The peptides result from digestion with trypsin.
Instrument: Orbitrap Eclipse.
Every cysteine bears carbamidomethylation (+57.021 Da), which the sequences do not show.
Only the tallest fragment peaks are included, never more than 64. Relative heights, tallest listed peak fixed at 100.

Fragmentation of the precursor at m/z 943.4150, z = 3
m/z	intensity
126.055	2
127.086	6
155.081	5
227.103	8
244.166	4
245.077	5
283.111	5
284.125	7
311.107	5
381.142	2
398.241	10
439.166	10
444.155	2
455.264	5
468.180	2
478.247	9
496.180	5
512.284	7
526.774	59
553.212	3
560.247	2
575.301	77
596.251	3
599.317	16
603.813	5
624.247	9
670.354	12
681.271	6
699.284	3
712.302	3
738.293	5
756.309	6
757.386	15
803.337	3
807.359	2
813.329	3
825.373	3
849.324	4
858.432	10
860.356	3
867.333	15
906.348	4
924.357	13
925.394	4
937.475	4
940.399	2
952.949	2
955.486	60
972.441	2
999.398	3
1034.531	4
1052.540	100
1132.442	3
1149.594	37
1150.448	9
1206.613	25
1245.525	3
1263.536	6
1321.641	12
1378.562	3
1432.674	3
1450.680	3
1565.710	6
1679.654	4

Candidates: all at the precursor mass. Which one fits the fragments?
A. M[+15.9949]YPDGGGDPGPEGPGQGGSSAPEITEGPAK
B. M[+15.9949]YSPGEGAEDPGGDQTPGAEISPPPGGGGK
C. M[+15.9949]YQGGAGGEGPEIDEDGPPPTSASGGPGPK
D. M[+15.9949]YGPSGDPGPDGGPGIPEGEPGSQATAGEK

(C)
Compare the matched b and y ions: 1 for A, 2 for B, 32 for C and 1 for D.

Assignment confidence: firm, 99%
Peak annotations: y12 1052.540 | y13(2+) 575.301 | y11 955.486 | y12(2+) 526.774 | y13 1149.594 | y14 1206.613 | y7 599.317 | y9 757.386 | b9 867.333 | b10 924.357 | y15 1321.641 | y8 670.354 | b3 439.166 | y10 858.432 | y4 398.241 | y11(2+) 478.247 | b12 1150.448 | b6 624.247 | int(PE) 227.103 | y6 512.284 | int(EGP) 284.125 | b13 1263.536 | int(GP-CO) 127.086 | y17 1565.710 | b7 681.271 | b2 311.107 | y14(2+) 603.813 | b8 738.293 | int(GP) 155.081 | y5 455.264 | a2 283.111 | int(DE) 245.077 | y2 244.166 | b17 1679.654 | b10-H2O 906.348 | y11-H2O 937.475 | y12-H2O 1034.531 | b9-H2O 849.324 | b5 553.212 | b13-H2O 1245.525 | b9-CH4SO 803.337 | b14 1378.562 | b12-H2O 1132.442 | b10-CH4SO 860.356 | y16 1450.680 | y16-H2O 1432.674 | a6 596.251 | int(PEIDED) 699.284 | b6-CH4SO 560.247 | y20(2+) 952.949